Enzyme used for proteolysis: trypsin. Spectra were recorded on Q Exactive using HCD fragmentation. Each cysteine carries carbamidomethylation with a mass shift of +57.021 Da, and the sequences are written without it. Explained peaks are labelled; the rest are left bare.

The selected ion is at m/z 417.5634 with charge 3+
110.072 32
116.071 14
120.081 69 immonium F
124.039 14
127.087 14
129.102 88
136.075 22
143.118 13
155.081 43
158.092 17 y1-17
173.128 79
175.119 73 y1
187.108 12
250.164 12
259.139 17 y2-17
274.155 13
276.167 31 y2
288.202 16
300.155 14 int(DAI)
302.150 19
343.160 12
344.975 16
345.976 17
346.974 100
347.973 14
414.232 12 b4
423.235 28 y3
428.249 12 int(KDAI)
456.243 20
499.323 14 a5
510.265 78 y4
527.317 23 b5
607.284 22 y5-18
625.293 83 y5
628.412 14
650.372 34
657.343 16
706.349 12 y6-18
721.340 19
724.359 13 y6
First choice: VKDAIVDSFTR (very high, 98%)
PTMs: none | Cleavages seen: 7 of 10